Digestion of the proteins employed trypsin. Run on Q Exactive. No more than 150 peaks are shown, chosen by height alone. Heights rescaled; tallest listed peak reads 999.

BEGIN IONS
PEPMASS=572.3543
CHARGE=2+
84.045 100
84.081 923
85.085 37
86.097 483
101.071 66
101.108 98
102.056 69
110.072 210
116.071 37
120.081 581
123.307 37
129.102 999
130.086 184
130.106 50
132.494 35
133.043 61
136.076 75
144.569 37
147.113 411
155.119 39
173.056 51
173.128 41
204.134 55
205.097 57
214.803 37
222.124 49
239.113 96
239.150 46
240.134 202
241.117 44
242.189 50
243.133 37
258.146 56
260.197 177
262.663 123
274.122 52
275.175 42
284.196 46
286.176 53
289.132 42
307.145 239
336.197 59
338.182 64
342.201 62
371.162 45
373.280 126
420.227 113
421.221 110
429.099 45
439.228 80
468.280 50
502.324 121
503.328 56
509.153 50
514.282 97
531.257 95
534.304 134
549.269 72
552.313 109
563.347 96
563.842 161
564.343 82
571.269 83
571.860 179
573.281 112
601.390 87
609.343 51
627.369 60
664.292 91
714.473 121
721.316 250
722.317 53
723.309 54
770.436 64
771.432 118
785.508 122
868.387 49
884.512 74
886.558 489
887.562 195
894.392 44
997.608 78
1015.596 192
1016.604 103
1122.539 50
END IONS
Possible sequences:
1) KC[Carbamidomethyl]VRVQLIK (prob. 98%)
Modified residues: carbamidomethylation on C2
Molecular formula: C50H94N16O12S
Calculated monoisotopic mass: 1142.6958 Da
Precursor mass error: -1.5 ppm
Share of listed intensity explained: 44%
Organism: Homo sapiens
Precursor neutral mass: 1142.694 Da
Residues the ladder does not order: V3-Q6
Fragment assignments: 84.05 is Q-17 immonium, 84.08 is K-17 immonium, 85.09 is K-17 immonium iso1, 86.10 is L/I immonium, 101.07 is Q immonium, 101.11 is a1, 129.10 is y1-18, 130.09 is y1-17, 130.11 is y1-18 iso1, 133.04 is C(cam) immonium, 147.11 is y1, 260.20 is y2, 289.13 is b2, 373.28 is y3, 563.35 is precursor-18^2+, 563.84 is precursor-17^2+, 564.34 is precursor-17^2+ iso1, 771.43 is b6, 884.51 is b7, 997.61 is b8, 1015.60 is y8, 1016.60 is y8 iso1